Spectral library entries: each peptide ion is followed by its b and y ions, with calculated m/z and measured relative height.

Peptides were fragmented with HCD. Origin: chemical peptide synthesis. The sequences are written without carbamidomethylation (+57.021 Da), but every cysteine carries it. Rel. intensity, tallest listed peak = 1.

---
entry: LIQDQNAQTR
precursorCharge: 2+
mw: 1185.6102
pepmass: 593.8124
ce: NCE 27
mz: [175.119,227.175,276.167,355.234,404.225,470.261,475.262,480.728,537.270,589.305,598.320,712.362,717.364,832.391,960.449]
rel: [0.11,0.41,0.15,0.22,0.16,0.08,0.14,1.00,0.24,0.26,0.06,0.03,0.18,0.64,0.89]
assignment: ["y1+","b2+","y2+","b3+","y3+","b4+","y4+","y8++","y9++","y5+","b5+","b6+","y6+","y7+","y8+"]

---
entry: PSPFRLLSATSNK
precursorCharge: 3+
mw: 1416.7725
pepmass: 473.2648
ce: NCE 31
mz: [131.081,147.113,185.092,261.156,293.161,348.188,349.703,417.240,449.235,449.761,485.279,495.291,520.273,568.825,585.314,607.305,617.351,636.341,660.867,698.398,720.389,811.482,833.473,969.552]
rel: [0.01,0.10,0.22,0.07,0.01,0.05,0.01,0.02,0.04,0.01,0.01,0.01,0.03,0.06,0.01,0.07,1.00,0.01,0.47,0.01,0.02,0.01,0.02,0.01]
assignment: ["y2++","y1+","b2+","y2+","b5++","y3+","b6++","y8++","y4+","b8++","b9++","y9++","y5+","y10++","b5+","y6+","y11++","b12++","y12++","b6+","y7+","b7+","y8+","b9+"]

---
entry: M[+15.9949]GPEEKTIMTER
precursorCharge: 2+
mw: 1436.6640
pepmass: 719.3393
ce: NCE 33
mz: [175.119,205.064,302.117,304.162,405.209,431.159,536.250,567.762,617.311,645.822,649.334,688.297,750.381,878.476,902.429,1007.519,1033.469,1233.614]
rel: [0.42,0.11,0.05,0.12,0.23,0.11,0.40,0.07,1.00,0.42,0.38,0.11,0.92,0.60,0.07,0.52,0.07,0.15]
assignment: ["y1+","b2+","b3+","y2+","y3+","b4+","y4+","b10++","y10++","y11++","y5+","b6+","y6+","y7+","b8+","y8+","b9+","y10+"]

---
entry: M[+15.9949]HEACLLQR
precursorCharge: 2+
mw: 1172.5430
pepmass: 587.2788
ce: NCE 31
mz: [175.119,285.102,303.178,414.144,416.262,513.761,529.346,689.376,760.413,889.456,1026.515]
rel: [0.30,0.31,0.08,0.15,0.08,0.35,0.08,0.18,0.63,1.00,0.10]
assignment: ["y1+","b2+","y2+","b3+","y3+","y8++","y4+","y5+","y6+","y7+","y8+"]

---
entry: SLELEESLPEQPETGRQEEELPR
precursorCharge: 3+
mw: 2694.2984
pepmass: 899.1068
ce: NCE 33
mz: [175.119,201.123,272.172,330.166,385.256,443.250,514.298,557.286,572.293,607.810,643.341,672.331,701.335,720.857,772.384,784.887,788.367,849.408,897.935,898.439,900.442,901.451,954.477,997.993,998.504,1062.514,1127.035,1127.547,1183.577,1214.612,1248.098]
rel: [0.05,0.32,0.06,0.31,0.09,0.06,0.06,0.01,0.04,0.05,0.05,0.01,0.02,0.13,0.01,0.13,0.02,0.02,1.00,0.86,0.02,0.01,0.14,0.29,0.29,0.24,0.20,0.27,0.13,0.01,0.06]
assignment: ["y1+","b2+","y2+","b3+","y3+","b4+","y4+","y9++","b5+","y10++","y5+","y11++","b6+","y12++","y6+","y13++","b7+","y14++","y15++","b16++","y7+","b8+","y16++","y17++","b9+","y18++","y19++","b10+","y20++","y10+","y21++"]

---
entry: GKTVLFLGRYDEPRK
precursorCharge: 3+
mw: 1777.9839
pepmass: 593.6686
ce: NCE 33
mz: [147.113,186.124,287.171,303.214,386.240,400.267,482.254,499.324,510.765,529.309,567.307,625.848,640.841,644.336,646.392,690.370,697.383,738.896,746.917,797.441,807.400,816.946]
rel: [0.03,0.60,0.12,0.01,0.05,0.57,0.01,0.02,0.05,0.17,0.08,0.01,0.29,0.01,0.01,0.01,0.55,0.02,0.45,1.00,0.02,0.01]
assignment: ["y1+","b2+","b3+","y2+","b4+","y3+","y7++","b5+","y8++","y4+","y9++","b11++","y10++","y5+","b6+","b12++","y11++","b13++","y12++","y13++","y6+","b14++"]

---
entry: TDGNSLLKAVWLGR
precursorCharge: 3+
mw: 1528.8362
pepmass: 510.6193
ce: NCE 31
mz: [173.116,175.119,217.082,232.140,266.156,274.103,345.224,388.146,415.256,450.743,471.798,475.178,528.340,531.304,571.856,588.262,628.877,630.372,657.388,701.409,714.902,829.504,900.479,942.588,999.547,1055.672,1142.704]
rel: [0.01,0.11,0.43,0.15,0.03,0.05,0.31,0.02,0.11,0.01,0.10,0.02,0.05,0.67,0.17,0.02,0.11,0.30,1.00,0.62,0.61,0.37,0.07,0.20,0.02,0.04,0.02]
assignment: ["y3++","y1+","b2+","y2+","y4++","b3+","y3+","b4+","y7++","b9++","y8++","b5+","y9++","y4+","y10++","b6+","y11++","y5+","y12++","y6+","y13++","y7+","b9+","y8+","b10+","y9+","y10+"]

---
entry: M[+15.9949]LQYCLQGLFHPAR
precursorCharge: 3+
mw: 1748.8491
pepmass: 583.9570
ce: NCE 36
mz: [172.108,175.119,240.638,246.156,261.127,314.172,343.209,389.185,399.224,463.254,480.268,519.796,552.249,599.811,627.336,681.343,712.279,740.420,788.376,797.442,925.500,1038.584,1198.615]
rel: [0.02,0.25,0.11,0.05,0.17,0.02,1.00,0.21,0.07,0.06,0.45,0.05,0.02,0.08,0.51,0.02,0.02,0.15,0.02,0.77,0.44,0.23,0.13]
assignment: ["y3++","y1+","y4++","y2+","b2+","y5++","y3+","b3+","y7++","y8++","y4+","y9++","b4+","y10++","y5+","y11++","b5+","y6+","b13++","y7+","y8+","y9+","y10+"]

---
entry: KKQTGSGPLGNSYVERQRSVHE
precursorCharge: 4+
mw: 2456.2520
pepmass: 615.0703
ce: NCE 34
mz: [129.102,148.060,257.197,285.119,344.193,392.719,449.261,456.244,463.901,516.267,520.765,520.922,543.325,570.299,578.309,590.968,609.975,627.321,651.831,687.378,695.347,752.369,755.379,780.879,837.421,885.948,914.458]
rel: [0.70,0.33,0.12,0.07,0.03,0.10,0.04,0.07,0.02,0.04,0.03,0.03,0.03,0.05,0.04,0.09,0.03,0.09,0.07,0.18,0.16,0.22,0.05,1.00,0.40,0.12,0.08]
assignment: ["b2++","y1+","b2+","y2+","b7++","b8++","b9++","y7++","y11+++","b15+++","y8++","y13+++","b5+","y9++","b12++","y15+++","y16+++","y5+","y10++","b7+","y11++","y12++","y6+","y13++","y14++","y15++","y16++"]

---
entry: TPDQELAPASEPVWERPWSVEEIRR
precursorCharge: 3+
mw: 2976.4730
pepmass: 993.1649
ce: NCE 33
mz: [175.119,199.108,314.135,442.193,444.304,571.236,586.315,664.365,684.320,755.357,919.987,984.508,1112.069,1147.587,1204.130,1268.651,1332.680]
rel: [0.59,0.12,0.09,0.17,0.08,0.26,0.05,0.07,0.13,0.08,0.22,0.09,1.00,0.33,0.19,0.14,0.07]
assignment: ["y1+","b2+","b3+","b4+","y3+","b5+","y9++","y10++","b6+","b7+","y14++","y15++","y18++","y19++","y20++","y21++","y22++"]

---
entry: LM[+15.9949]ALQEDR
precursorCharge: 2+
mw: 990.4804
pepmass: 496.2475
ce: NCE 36
mz: [175.119,261.127,290.146,332.164,419.188,547.247,660.331,731.368,878.404]
rel: [0.32,0.19,0.13,0.13,0.13,0.25,0.26,1.00,0.08]
assignment: ["y1+","b2+","y2+","b3+","y3+","y4+","y5+","y6+","y7+"]

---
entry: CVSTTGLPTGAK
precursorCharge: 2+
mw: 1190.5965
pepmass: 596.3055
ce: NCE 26
mz: [147.113,218.150,260.106,275.171,347.138,376.219,423.240,448.186,473.272,549.234,586.356,643.377,719.339,744.425,845.473,932.505,1031.573]
rel: [0.01,0.01,0.32,0.02,0.11,0.01,0.01,0.01,0.23,0.01,0.03,0.18,0.01,0.17,0.17,1.00,0.03]
assignment: ["y1+","y2+","b2+","y3+","b3+","y4+","y9++","b4+","y5+","b5+","y6+","y7+","b7+","y8+","y9+","y10+","y11+"]

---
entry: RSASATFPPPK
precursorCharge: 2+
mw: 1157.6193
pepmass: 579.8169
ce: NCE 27
mz: [147.113,244.166,287.651,341.218,361.185,409.711,438.271,458.238,506.764,574.294,585.340,721.363,818.416,915.468,915.493,1002.525]
rel: [0.02,0.08,0.01,0.31,0.06,0.25,0.60,0.06,0.02,0.12,0.03,1.00,0.18,0.02,0.02,0.02]
assignment: ["y1+","y2+","b6++","y3+","b7++","b8++","y4+","b9++","b10++","b6+","y5+","b7+","b8+","b9+","y9+","y10+"]